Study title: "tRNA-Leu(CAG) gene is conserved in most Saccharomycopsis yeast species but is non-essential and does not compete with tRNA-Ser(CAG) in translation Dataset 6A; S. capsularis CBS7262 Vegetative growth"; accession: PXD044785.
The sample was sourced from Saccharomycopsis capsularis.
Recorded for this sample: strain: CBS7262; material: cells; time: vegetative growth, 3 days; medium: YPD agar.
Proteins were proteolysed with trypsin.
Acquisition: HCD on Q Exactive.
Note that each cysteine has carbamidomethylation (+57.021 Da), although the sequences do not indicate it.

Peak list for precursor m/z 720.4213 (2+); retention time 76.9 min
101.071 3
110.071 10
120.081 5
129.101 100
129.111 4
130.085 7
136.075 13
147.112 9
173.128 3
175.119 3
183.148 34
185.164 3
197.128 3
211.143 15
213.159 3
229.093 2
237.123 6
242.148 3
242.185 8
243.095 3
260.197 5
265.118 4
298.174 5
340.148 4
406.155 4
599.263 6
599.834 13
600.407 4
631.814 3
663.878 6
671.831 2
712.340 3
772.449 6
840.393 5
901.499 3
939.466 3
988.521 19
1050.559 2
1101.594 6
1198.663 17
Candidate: IKPLSEGDIQVLK
Posterior probability: 0.90
Monoisotopic mass: 1438.8395 Da
Precursor error: -8.0 ppm
Matched intensity: 61%
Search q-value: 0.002
Protein: 26S proteasome regulatory subunit 7 homolog (DASC09_010910, A0AAV5QGN8)
Protein positions: 25-37
Precursor neutral mass: 1438.828 Da
Peak identities: 101.07 Imm-Q, 129.10 y1-H2O, 130.09 y1-NH3, 147.11 y1, 242.19 b2, 260.20 y2, 298.17 PLS internal, 599.26 PLSEGD internal, 599.83 y11^2+, 600.41 y5, 663.88 y12^2+, 772.45 y7, 901.50 y8, 988.52 y9, 1101.59 y10, 1198.66 y11